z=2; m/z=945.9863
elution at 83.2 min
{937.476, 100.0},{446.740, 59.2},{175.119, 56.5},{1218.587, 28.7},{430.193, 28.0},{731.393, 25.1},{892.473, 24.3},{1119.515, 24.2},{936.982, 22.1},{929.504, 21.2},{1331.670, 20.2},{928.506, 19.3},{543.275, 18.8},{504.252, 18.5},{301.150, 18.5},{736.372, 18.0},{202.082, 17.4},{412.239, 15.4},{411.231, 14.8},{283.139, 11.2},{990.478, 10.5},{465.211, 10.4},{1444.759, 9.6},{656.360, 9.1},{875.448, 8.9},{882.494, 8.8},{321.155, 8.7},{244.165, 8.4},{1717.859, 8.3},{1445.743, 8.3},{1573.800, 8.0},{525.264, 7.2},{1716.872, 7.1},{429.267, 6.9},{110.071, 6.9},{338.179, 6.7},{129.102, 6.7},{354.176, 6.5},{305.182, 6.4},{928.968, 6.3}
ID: NSVELLVEDRGNQVYR
Certainty: 0.99
Not ruled out: none
PTMs: none
Formula: C80H131N25O28
Matched intensity: 69%
Bonds covered: 10 of 15
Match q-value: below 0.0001
From protein: Filamin-B (Flnb, Q80X90)
Position in protein: 400-415
Order taken from the database: N1-S2, V7-E8, G11-V14
Fragment assignments:
{937.476, 100.0} "precursor-17(2+)",{446.740, 59.2} "?",{175.119, 56.5} "y1",{1218.587, 28.7} "y10-17",{430.193, 28.0} "b4",{731.393, 25.1} "y12(2+)",{892.473, 24.3} "y7",{1119.515, 24.2} "y9-17",{936.982, 22.1} "precursor-18(2+)",{929.504, 21.2} "?",{1331.670, 20.2} "y11-17",{928.506, 19.3} "?",{543.275, 18.8} "b5",{504.252, 18.5} "y8(2+)",{301.150, 18.5} "b3",{736.372, 18.0} "y6",{202.082, 17.4} "b2",{412.239, 15.4} "?",{411.231, 14.8} "?",{283.139, 11.2} "b3-18",{990.478, 10.5} "y8-17",{465.211, 10.4} "?",{1444.759, 9.6} "y12-17",{656.360, 9.1} "b6",{875.448, 8.9} "y7-17",{882.494, 8.8} "?",{321.155, 8.7} "y2-17",{244.165, 8.4} "?",{1717.859, 8.3} "?",{1445.743, 8.3} "?",{1573.800, 8.0} "y13-17",{525.264, 7.2} "b5-18",{1716.872, 7.1} "?",{429.267, 6.9} "?",{110.071, 6.9} "?",{338.179, 6.7} "y2",{129.102, 6.7} "?",{354.176, 6.5} "?",{305.182, 6.4} "?",{928.968, 6.3} "?"

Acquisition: Source organism: Mus musculus. The digest was prepared with trypsin. MS2 spectra: HCD, acquired on Orbitrap Exploris 480.